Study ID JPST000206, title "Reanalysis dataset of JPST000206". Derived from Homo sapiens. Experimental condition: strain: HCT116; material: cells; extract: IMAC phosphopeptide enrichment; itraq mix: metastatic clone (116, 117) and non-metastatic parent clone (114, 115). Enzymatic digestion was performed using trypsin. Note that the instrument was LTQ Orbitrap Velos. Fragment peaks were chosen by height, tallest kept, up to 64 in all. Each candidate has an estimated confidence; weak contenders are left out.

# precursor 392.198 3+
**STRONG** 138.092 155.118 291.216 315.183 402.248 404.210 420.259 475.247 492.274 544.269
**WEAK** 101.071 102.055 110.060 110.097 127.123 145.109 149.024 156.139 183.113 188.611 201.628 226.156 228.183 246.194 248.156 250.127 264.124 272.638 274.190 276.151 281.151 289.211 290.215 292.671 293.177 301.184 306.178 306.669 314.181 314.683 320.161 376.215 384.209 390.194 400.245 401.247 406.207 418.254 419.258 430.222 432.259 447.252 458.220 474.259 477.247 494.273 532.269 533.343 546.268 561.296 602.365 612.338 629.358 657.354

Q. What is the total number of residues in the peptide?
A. The peptide has 7 residues.

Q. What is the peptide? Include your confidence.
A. [+144.1021]-MQAS[+79.9663]IEK[+144.1021]
Assignment confidence: 99%

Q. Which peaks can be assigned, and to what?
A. imm Q 101.071 | imm E 102.055 | whole tag 145.109 | y(2)-H2O++ 201.628 | a(1) 248.156 | y(1)-NH3 274.190 | b(1) 276.151 | y(1) 291.216 | a(2) 376.215 | y(2)-H2O 402.248 | b(2) 404.210 | y(2) 420.259 | a(3) 447.252 | b(3)-NH3 458.220 | b(3) 475.247 | y(3) 533.343 | b(4)-H3PO4 544.269 | y(4)-H3PO4 602.365 | b(5)-H3PO4 657.354

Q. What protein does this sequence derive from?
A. Nucleophosmin (NPM1, P06748), residues 251 to 257.

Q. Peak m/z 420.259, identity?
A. Identity of m/z 420.259: y(2) - the last 2 residues (EK), charge 1+.

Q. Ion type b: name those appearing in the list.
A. b1, b2 and b3.